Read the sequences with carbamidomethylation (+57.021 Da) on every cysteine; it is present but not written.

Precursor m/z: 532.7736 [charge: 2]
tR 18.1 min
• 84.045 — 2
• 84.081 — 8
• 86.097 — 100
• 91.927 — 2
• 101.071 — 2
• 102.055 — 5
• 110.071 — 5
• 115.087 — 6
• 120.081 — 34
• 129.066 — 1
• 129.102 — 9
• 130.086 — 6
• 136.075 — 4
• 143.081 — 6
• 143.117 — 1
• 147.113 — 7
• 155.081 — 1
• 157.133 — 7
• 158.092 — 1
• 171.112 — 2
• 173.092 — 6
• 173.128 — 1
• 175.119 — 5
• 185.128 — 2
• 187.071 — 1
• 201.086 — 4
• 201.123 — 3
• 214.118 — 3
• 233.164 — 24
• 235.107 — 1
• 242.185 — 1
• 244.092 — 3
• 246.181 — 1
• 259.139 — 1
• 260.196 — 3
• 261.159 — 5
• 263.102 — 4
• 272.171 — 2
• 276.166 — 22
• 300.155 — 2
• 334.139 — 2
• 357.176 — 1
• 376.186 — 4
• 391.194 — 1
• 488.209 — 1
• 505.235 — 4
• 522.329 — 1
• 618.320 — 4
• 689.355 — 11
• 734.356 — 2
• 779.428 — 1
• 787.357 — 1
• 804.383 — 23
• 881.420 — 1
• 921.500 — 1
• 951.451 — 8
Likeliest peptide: IFDALNDTR
How sure: almost certain, 99%
Elemental formula: C46H73N13O16 | Calculated mass: 1063.5298 Da | Precursor error: +2.7 ppm | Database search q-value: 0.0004 | Observed mass: 1063.533 Da | Order taken from the database: none
Peaks accounted for: 86.097 immonium L/I, 120.081 immonium F, 233.164 a2, 804.383 y7, 276.166 y2, 689.355 y6, 951.451 y8, 157.133 int AL-CO, 175.119 y1, 261.159 b2, 376.186 b3, 618.320 y5, 263.102 int FD, 505.235 y4, 334.139 int FDA, 185.128 int AL, 300.155 int DAL, 787.357 y7-NH3, 488.209 y4-NH3, 187.071 int DA, 158.092 y1-NH3, 259.139 y2-NH3, 235.107 int FD-CO, 391.194 y3

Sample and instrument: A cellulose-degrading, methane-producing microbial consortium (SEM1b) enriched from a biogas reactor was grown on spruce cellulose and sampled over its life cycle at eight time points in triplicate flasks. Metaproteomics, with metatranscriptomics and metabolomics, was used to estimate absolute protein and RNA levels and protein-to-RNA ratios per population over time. The sample: organism: SEM1b microbial consortium (Ruminiclostridium thermocellum, Coprothermobacter proteolyticus, Methanothermobacter thermautotrophicus and others); material: cells from culture; medium: spruce cellulose medium; time: 18 h. Proteolysis: trypsin. Note that the data were acquired on Q Exactive with HCD fragmentation.